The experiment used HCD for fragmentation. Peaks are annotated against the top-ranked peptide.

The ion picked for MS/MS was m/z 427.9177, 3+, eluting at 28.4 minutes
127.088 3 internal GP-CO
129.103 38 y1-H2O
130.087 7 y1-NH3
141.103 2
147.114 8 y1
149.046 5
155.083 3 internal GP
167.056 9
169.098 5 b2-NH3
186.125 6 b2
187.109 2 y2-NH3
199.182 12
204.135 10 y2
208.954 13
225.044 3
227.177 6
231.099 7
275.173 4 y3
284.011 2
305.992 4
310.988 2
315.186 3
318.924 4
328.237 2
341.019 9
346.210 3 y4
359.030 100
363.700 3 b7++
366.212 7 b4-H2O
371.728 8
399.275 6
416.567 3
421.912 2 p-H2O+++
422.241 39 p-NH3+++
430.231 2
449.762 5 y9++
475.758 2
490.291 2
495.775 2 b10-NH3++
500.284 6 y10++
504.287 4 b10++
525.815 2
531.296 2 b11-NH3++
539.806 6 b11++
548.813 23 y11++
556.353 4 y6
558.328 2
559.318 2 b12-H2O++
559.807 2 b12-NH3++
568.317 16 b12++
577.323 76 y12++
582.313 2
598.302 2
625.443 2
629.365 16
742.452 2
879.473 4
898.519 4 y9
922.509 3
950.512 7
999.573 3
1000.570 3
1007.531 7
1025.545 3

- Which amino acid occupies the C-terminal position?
  K, that is, lysine.

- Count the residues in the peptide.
  Peptide length = 13 residues.

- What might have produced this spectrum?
  KGPTGERPLAAGK - 99%